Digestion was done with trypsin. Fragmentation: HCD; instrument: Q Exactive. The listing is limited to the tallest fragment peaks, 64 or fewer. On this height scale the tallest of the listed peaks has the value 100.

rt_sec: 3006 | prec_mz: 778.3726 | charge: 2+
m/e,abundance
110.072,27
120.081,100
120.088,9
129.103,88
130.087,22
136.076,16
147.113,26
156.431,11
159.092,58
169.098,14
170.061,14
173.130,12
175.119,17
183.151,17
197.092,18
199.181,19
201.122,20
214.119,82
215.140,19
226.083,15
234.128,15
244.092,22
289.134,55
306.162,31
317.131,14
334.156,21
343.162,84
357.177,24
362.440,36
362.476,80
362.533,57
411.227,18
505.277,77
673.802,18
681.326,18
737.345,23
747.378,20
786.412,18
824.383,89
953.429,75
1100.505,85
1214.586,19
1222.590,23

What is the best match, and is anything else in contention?
1. VNELFESGPFSSDK (confidence 0.99)

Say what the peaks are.
- immonium F, 120.081
- y1-H2O, 129.103
- y1-NH3, 130.087
- y1, 147.113
- b2-NH3, 197.092
- b2, 214.119
- b3, 343.162
- internal NEL, 357.177
- y7, 737.345
- y8, 824.383
- y9, 953.429
- y10, 1100.505

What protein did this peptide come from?
Peptidase S49 domain-containing protein (DDB_G0278333, Q54YA6), residues 252 to 265.